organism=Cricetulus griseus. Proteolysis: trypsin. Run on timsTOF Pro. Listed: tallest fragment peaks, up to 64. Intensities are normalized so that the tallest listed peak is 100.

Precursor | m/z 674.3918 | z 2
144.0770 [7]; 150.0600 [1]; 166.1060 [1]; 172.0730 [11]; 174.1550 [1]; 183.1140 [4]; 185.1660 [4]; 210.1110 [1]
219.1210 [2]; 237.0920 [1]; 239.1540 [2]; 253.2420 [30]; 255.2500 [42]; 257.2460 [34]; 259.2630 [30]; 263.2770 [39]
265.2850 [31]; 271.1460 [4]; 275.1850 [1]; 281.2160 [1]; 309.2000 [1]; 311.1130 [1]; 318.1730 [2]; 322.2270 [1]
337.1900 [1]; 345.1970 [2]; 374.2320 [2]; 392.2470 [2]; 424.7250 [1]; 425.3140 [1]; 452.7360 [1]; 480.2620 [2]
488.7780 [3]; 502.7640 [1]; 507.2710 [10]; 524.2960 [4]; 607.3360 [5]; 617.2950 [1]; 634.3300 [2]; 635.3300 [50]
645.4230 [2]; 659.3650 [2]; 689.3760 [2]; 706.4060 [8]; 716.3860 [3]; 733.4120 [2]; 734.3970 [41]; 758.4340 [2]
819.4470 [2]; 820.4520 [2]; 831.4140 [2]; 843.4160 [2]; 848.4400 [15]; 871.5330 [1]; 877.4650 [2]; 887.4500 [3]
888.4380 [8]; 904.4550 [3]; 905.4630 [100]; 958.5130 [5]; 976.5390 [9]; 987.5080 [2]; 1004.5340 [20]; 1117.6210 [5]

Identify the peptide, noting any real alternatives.
(tmtpro)-SDQVNGVLVL
Assignment confidence: 99%

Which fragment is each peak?
NG-CO internal = 144.08; NG internal = 172.07; b_1 = 392.25; y_4-H2O = 425.31; b_2 = 507.27; a_3 = 607.34; b_3 = 635.33; a_4 = 706.41; b_4-H2O = 716.39; b_4 = 734.40; a_5 = 820.45; b_5-NH3 = 831.41; b_5 = 848.44; a_6 = 877.47; b_6-H2O = 887.45; b_6-NH3 = 888.44; b_6 = 905.46; a_7 = 976.54; b_7-NH3 = 987.51; b_7 = 1004.53; b_8 = 1117.62

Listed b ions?
b1, b2, b3, b4, b5, b6, b7 and b8.